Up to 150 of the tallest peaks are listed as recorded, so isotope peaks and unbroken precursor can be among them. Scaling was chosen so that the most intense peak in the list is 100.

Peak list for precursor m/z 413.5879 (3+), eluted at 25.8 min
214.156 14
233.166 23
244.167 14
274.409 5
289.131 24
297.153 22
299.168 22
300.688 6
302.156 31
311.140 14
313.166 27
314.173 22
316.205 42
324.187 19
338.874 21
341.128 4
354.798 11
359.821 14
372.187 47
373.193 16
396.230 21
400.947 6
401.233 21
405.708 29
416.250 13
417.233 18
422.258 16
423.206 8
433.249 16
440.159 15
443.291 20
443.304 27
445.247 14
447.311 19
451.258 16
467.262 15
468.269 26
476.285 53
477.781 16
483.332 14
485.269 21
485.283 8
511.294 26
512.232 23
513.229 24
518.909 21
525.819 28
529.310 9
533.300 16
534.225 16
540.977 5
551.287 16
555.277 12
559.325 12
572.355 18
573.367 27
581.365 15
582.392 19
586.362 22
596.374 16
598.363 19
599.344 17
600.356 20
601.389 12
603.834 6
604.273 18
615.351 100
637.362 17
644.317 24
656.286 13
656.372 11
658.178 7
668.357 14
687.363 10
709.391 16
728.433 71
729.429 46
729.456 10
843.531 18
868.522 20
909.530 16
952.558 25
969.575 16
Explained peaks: y2 = 244.167, y4 = 443.304, y6 = 615.351, y7 = 728.433, y9 = 969.575, y6-H2O++ = 299.168, y9-NH3 = 952.558, y9-H2O++ = 476.285, y10-H2O++ = 525.819, internal GDKA = 372.187, internal GDKA 13C = 373.193
Putative IDs:
1. VAVQLLGDKAPK - 90%
Precursor error: +2.0 ppm
Source protein: Hypothetical sugar ABC transporter periplasmic sugar-binding protein (BruAb2_0915, Q576Y3)
Residues: 285-296
Order taken from the database: V1-V3, Q4-L5, G7-D8, K9-A10, P11-K12

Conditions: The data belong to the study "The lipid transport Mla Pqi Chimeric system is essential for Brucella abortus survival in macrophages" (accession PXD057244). Taxonomy: Brucella abortus. Experimental condition: material: cell lysate; extract: Strep-tag affinity pull-down of MpcA (MagStrep XT beads). Digestion was done with trypsin. Measurements were performed with timsTOF Pro as the instrument.